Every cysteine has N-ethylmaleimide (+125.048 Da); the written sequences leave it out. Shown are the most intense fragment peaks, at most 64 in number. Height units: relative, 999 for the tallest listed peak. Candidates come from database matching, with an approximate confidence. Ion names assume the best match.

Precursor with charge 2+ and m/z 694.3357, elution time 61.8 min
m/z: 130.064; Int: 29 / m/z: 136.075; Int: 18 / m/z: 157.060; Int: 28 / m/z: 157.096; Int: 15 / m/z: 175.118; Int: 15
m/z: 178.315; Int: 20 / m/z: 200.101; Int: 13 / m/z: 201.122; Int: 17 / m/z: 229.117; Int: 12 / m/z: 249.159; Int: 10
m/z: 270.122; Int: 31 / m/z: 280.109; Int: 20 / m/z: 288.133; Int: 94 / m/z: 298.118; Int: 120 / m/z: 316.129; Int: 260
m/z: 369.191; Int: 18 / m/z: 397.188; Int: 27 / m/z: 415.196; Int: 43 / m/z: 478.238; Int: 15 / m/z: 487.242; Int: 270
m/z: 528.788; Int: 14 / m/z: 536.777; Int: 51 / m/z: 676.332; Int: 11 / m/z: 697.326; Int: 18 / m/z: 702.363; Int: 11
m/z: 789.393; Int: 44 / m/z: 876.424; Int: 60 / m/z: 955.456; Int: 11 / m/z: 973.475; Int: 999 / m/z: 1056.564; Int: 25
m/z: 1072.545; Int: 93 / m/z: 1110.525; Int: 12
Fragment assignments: 175.118 y1; 702.363 y5; 789.393 y6; 876.424 y7; 973.475 y8; 487.242 y8(2+); 1072.545 y9; 536.777 y9(2+); 316.129 b2; 415.196 b3; 478.238 y8-H2O(2+); 298.118 b2-H2O; 397.188 b3-H2O; 288.133 a2; 201.122 int(TV)
Suggested sequence: EWVPSSCTVVR
Confidence: almost certain, 99%
Modified residues: only the fixed ones
Mass error: -2.4 ppm
Intensity explained: 87%
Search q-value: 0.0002

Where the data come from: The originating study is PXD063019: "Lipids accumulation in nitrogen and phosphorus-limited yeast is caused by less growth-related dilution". The study's record names Yarrowia lipolytica and Rhodotorula toruloides. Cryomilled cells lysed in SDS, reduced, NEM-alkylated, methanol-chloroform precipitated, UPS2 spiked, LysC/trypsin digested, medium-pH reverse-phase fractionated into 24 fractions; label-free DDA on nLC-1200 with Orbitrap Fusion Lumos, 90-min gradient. Experimental condition: strain: IFO0880; material: cells; method: label-free data-dependent acquisition, Orbitrap Fusion Lumos. The digesting enzyme was trypsin. The method of fragmentation was HCD.